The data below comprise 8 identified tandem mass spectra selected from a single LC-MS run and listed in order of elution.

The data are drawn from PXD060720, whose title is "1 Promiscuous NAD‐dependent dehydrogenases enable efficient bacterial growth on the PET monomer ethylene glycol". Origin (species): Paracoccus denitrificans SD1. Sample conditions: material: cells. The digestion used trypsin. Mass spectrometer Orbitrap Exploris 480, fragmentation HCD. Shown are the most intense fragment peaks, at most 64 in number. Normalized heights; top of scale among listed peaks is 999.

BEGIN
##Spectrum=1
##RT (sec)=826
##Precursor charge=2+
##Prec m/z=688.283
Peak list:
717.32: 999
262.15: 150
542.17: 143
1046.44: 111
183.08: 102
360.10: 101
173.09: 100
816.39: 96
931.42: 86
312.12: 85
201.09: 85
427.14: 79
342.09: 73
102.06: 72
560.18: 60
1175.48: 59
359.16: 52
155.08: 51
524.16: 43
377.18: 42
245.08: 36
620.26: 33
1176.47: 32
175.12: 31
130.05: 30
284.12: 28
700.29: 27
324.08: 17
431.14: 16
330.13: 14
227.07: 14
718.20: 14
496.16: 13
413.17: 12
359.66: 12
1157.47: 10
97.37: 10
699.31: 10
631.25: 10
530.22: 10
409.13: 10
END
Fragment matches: 102.06 = a1; 173.09 = a2; 175.12 = y1; 183.08 = b2-H2O; 201.09 = b2; 227.07 = internal ED-H2O; 245.08 = internal ED; 262.15 = y2; 312.12 = b3-H2O; 330.13 = b3; 342.09 = internal EDD-H2O; 359.16 = y6^2; 360.10 = internal EDD; 377.18 = y3; 427.14 = b4-H2O; 431.14 = internal AEDD; 542.17 = b5-H2O; 560.18 = b5; 620.26 = y5; 699.31 = y6-H2O; 700.29 = y6-NH3; 717.32 = y6; 816.39 = y7; 931.42 = y8; 1046.44 = y9; 1157.47 = y10-H2O; 1175.48 = y10
Proposed peptide: EAEDDVPNEDSR
Chance of being right: 99%
Alternative assignments: none
Chemical formula: C53H82N16O27
Explained intensity: 90%
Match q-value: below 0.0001
Order not shown by the fragments: E1-A2, N8-E9

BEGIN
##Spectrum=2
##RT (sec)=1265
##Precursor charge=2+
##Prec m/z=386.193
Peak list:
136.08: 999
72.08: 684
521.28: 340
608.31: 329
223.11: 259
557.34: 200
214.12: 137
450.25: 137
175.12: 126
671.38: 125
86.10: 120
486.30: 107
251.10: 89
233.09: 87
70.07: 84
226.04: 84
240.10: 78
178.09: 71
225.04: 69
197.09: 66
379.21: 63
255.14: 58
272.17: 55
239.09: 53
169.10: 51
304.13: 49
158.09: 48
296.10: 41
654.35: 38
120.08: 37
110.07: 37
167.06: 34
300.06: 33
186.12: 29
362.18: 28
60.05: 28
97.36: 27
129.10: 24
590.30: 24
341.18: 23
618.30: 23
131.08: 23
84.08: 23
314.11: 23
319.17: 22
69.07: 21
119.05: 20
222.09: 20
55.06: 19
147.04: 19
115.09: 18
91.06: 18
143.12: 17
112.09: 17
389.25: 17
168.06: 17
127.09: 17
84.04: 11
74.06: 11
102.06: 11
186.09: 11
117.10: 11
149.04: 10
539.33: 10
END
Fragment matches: 60.05 = immonium S; 112.09 = immonium R-NH3; 120.08 = immonium F; 136.08 = immonium Y; 158.09 = y1-NH3; 175.12 = y1; 223.11 = a2; 233.09 = b2-H2O; 251.10 = b2; 304.13 = b3-H2O; 362.18 = y3-NH3; 379.21 = y3; 450.25 = y4; 521.28 = y5; 590.30 = y6-H2O; 608.31 = y6
Proposed peptide: YSAAGFR
Chance of being right: 99%
Alternative assignments: none
Chemical formula: C35H50N10O10
Explained intensity: 49%
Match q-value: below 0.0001
Order not shown by the fragments: G5-F6

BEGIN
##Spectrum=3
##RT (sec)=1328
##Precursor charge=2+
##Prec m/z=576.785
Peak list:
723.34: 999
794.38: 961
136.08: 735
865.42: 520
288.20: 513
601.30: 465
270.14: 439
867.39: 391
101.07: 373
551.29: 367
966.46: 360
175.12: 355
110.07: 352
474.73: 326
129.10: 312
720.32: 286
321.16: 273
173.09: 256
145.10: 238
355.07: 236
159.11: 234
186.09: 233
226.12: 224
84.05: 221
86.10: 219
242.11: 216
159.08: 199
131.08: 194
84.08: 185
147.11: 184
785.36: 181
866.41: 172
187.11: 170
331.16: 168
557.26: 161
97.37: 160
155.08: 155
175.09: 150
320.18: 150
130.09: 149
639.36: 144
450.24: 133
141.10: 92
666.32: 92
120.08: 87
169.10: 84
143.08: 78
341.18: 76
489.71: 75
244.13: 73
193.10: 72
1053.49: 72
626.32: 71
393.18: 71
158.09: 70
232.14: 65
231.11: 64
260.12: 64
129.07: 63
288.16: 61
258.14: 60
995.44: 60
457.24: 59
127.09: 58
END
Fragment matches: 120.08 = immonium F; 158.09 = y1-NH3; 159.11 = a2; 169.10 = b2-H2O; 175.12 = y1; 187.11 = b2; 226.12 = internal TAA-H2O; 232.14 = y2; 242.11 = internal STA-H2O; 244.13 = internal TAA; 260.12 = internal STA; 270.14 = b3-H2O; 288.16 = b3; 331.16 = internal STAA; 341.18 = b4-H2O; 450.24 = y4; 474.73 = y10-H2O^2; 551.29 = y5; 666.32 = y6; 723.34 = y7; 794.38 = y8; 865.42 = y9; 966.46 = y10; 1053.49 = y11
Proposed peptide: VSTAAGDTFAGR
Chance of being right: 99%
Alternative assignments: none
Chemical formula: C48H77N15O18
Explained intensity: 43%
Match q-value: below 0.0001
Order not shown by the fragments: F9-A10

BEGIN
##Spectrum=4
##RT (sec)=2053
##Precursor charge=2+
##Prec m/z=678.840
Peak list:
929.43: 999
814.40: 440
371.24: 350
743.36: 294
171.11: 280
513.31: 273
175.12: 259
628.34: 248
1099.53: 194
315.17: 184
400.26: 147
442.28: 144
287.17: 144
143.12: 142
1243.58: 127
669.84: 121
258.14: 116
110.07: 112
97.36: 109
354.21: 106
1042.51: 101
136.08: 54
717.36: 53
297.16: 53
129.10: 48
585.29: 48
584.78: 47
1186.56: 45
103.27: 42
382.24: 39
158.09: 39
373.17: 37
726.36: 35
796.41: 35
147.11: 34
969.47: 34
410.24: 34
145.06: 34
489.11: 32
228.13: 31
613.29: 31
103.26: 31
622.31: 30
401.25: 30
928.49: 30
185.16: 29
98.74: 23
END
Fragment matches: 143.12 = a2; 145.06 = internal GS; 158.09 = y1-NH3; 171.11 = b2; 175.12 = y1; 258.14 = b3; 287.17 = a4; 297.16 = b4-H2O; 315.17 = b4; 354.21 = y3-NH3; 371.24 = y3; 373.17 = internal SGLD; 410.24 = b5-H2O; 442.28 = y4; 513.31 = y5; 584.78 = y12-H2O^2; 613.29 = y13-H2O^2; 622.31 = y13^2; 628.34 = y6; 669.84 = p-H2O^2; 743.36 = y7; 814.40 = y8; 929.43 = y9; 1042.51 = y10; 1099.53 = y11; 1186.56 = y12; 1243.58 = y13
Proposed peptide: LGSGLDADDAAPVR
Chance of being right: 99%
Alternative assignments: none
Chemical formula: C56H93N17O22
Explained intensity: 83%
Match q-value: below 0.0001
Order not shown by the fragments: P12-V13

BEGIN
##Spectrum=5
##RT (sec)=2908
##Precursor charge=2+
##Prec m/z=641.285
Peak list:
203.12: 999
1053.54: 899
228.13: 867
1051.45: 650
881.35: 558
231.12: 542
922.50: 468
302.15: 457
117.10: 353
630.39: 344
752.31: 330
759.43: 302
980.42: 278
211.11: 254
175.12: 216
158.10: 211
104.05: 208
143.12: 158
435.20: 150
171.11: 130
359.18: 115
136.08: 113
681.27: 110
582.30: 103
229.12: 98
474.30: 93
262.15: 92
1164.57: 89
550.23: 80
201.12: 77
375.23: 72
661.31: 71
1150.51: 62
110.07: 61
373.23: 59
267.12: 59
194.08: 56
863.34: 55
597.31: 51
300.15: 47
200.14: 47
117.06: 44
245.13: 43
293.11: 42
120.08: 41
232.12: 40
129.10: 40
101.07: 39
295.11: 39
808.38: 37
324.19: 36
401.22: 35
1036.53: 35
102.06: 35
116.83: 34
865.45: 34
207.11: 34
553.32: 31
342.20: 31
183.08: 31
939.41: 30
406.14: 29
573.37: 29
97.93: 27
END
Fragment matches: 102.06 = immonium E; 104.05 = immonium M; 143.12 = internal VA-CO; 171.11 = internal VA; 175.12 = y1; 201.12 = internal VE-CO; 203.12 = a2; 211.11 = internal VE-H2O; 229.12 = internal VE; 231.12 = b2; 300.15 = internal AVE; 302.15 = b3; 373.23 = a4; 401.22 = b4; 435.20 = y3; 550.23 = y4; 681.27 = y5; 752.31 = y6; 863.34 = y7-H2O; 881.35 = y7; 980.42 = y8; 1051.45 = y9; 1150.51 = y10
Proposed peptide: MVAVEAMDMER
Chance of being right: 99%
Alternative assignments: none
Chemical formula: C51H88N14O18S3
Explained intensity: 52%
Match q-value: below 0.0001
Order not shown by the fragments: M9-E10
Likely co-fragmented peptide: VQMYEGVVISR/2 at m/z 640.84, with 228.13 = b2; 262.15 = y2; 359.18 = b3; 375.23 = y3; 474.30 = y4; 573.37 = y5; 630.39 = y6; 759.43 = y7; 922.50 = y8; 1053.54 = y9

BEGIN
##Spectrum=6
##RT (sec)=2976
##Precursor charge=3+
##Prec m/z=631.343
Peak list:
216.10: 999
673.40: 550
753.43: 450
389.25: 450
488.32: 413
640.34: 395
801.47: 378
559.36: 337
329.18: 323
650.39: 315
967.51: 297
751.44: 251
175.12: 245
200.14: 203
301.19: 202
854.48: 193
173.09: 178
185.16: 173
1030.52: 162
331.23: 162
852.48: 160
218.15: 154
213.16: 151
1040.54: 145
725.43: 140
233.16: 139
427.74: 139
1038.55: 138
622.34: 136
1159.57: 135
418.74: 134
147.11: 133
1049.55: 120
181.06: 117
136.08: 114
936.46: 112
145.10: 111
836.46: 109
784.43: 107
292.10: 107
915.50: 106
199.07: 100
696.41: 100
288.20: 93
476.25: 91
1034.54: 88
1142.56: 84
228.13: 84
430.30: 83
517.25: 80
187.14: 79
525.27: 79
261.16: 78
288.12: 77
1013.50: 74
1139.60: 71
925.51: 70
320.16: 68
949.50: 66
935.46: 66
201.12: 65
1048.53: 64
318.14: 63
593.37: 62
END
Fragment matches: 136.08 = immonium Y; 147.11 = y1; 200.14 = y2-H2O; 201.12 = y2-NH3; 218.15 = y2; 288.12 = internal TAD; 320.16 = internal GYV; 331.23 = y3; 418.74 = b8-H2O^2; 427.74 = b8^2; 430.30 = y4; 593.37 = y5; 622.34 = b6-H2O; 640.34 = b6; 650.39 = y6; 725.43 = a7; 751.44 = y7; 753.43 = b7; 836.46 = b8-H2O; 852.48 = y8; 854.48 = b8; 925.51 = b9; 949.50 = y9-H2O; 967.51 = y9; 1038.55 = y10; 1040.54 = b10; 1139.60 = y11
Proposed peptide: VDRPATITADTTGYVLAK
Chance of being right: 99%
Alternative assignments: none
Chemical formula: C83H138N22O28
Explained intensity: 39%
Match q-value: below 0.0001
Order not shown by the fragments: V1-T6
Likely co-fragmented peptide: SQIFSTAEDNQNAVTIR/3 at m/z 631.98, with 175.12 = y1; 216.10 = b2; 288.20 = y2; 329.18 = b3; 389.25 = y3; 476.25 = b4; 488.32 = y4; 559.36 = y5; 673.40 = y6; 915.50 = y8; 1030.52 = y9; 1159.57 = y10

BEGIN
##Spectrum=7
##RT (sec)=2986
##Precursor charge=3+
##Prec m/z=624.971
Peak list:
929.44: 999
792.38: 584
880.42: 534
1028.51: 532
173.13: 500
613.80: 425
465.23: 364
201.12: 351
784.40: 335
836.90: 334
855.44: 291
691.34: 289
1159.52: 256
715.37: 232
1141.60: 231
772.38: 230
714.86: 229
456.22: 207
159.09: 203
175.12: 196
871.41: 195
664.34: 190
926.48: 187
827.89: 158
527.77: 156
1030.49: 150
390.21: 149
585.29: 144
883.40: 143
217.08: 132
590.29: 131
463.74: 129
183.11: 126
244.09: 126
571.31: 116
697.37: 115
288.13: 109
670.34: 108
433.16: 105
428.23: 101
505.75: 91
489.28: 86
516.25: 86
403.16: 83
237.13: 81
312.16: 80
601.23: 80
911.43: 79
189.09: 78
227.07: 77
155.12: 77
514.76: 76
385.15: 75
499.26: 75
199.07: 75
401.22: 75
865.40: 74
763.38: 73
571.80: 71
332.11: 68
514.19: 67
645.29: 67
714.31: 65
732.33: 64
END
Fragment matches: 159.09 = immonium W; 173.13 = a2; 175.12 = y1; 183.11 = b2-H2O; 189.09 = internal SE-CO; 199.07 = internal SE-H2O; 201.12 = b2; 217.08 = internal SE; 237.13 = internal VH; 288.13 = internal TW; 312.16 = b3-H2O; 332.11 = internal SED; 385.15 = internal DTW-H2O; 401.22 = internal TWL; 403.16 = internal DTW; 433.16 = internal SEDT; 456.22 = y9-H2O^2; 465.23 = y9^2; 505.75 = y10-H2O^2; 514.76 = y10^2; 516.25 = internal DTWL; 590.29 = y6; 664.34 = y12^2; 691.34 = y7; 714.31 = b6-H2O; 714.86 = y13^2; 715.37 = y13^2 iso1; 732.33 = b6; 763.38 = y14-H2O^2; 772.38 = y14^2; 792.38 = y8; 827.89 = y15-H2O^2; 836.90 = y15^2; 871.41 = y16-H2O^2; 880.42 = y16^2; 911.43 = y9-H2O; 929.44 = y9; 1028.51 = y10; 1141.60 = y11
Proposed peptide: LSEDTWLVHTTTGGAER
Chance of being right: 99%
Alternative assignments: none
Chemical formula: C80H125N23O29
Explained intensity: 70%
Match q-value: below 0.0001
Order not shown by the fragments: T12-E16

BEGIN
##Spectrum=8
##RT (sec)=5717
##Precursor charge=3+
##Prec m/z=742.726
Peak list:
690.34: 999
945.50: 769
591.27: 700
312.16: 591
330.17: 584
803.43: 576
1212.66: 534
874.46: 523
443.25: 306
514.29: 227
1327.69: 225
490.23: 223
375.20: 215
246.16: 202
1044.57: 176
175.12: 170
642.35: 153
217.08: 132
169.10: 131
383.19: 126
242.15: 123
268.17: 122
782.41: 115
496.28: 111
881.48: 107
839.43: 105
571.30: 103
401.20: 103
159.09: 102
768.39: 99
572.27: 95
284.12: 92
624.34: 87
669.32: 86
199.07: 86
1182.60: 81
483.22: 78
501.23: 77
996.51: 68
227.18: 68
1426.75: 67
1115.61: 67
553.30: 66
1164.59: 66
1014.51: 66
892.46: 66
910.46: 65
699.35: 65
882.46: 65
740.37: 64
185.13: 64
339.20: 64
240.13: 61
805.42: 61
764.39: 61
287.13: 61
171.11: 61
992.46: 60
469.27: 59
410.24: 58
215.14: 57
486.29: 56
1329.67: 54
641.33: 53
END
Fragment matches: 169.10 = internal PA; 171.11 = internal AV; 175.12 = y1; 185.13 = internal LA; 199.07 = b2-H2O; 215.14 = internal TL; 217.08 = b2; 227.18 = internal LL; 242.15 = internal LAG; 246.16 = y2; 268.17 = internal PAV; 284.12 = internal DPA; 287.13 = y5-H2O^2; 312.16 = b3-H2O; 330.17 = b3; 339.20 = internal PAVA; 375.20 = y3; 383.19 = internal VDPA; 410.24 = internal PAVAA; 443.25 = b4; 486.29 = a5; 490.23 = y4; 496.28 = b5-H2O; 514.29 = b5; 553.30 = b6-H2O; 591.27 = y5; 624.34 = b7-H2O; 642.35 = b7; 690.34 = y6; 782.41 = b9-H2O; 803.43 = y7; 874.46 = y8; 881.48 = b10-H2O; 892.46 = y19^2; 945.50 = y9; 996.51 = b11-H2O; 1014.51 = b11; 1044.57 = y10; 1115.61 = y11; 1164.59 = b13-H2O; 1182.60 = b13; 1212.66 = y12; 1327.69 = y13; 1426.75 = y14
Proposed peptide: DTLLAGAGTVDPAVAALVTDEAR
Chance of being right: 99%
Alternative assignments: none
Chemical formula: C95H160N26O35
Explained intensity: 86%
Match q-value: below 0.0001
Order not shown by the fragments: D1-T2, G6-A7, G8-T9